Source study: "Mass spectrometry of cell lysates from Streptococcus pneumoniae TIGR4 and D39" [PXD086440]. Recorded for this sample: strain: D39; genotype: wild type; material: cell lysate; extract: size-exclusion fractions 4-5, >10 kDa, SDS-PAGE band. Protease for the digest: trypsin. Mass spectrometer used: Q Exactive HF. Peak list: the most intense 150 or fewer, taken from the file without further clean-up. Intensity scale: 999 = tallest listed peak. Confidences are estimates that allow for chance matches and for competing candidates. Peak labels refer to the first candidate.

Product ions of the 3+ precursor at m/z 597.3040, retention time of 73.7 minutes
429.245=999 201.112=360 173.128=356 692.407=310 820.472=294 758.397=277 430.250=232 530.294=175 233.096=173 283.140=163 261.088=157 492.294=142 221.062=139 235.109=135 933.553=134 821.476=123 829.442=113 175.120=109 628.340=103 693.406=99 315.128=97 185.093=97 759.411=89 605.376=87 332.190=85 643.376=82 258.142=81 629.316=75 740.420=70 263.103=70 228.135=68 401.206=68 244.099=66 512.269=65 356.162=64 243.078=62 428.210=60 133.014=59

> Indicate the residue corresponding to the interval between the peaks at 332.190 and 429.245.
The separation is 97.055, consistent with proline (P) at residue mass 97.053.

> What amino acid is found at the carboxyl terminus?
Lysine (K)

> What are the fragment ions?
y3	332.190
y4	429.245
y5	530.294
y6	643.376
y7	758.397
y8	829.442
b4	401.206
b6	628.340
y2-NH3	258.142
y12-H2O(2+)	629.316
a2	173.128
int. NL	228.135
int. DF-CO	235.109
int. DF	263.103
int. PGQ	283.140
int. AEN	315.128
y4 13C	430.250

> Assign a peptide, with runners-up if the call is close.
{"TVAENLADFADLTPGQK": "99%"}
Looks chimeric with: EMIQSIFAVR/2 at m/z 597.32, with y1 175.120, b2 261.088, y4 492.294, y5 605.376, y6 692.407, y7 820.472, y8 933.553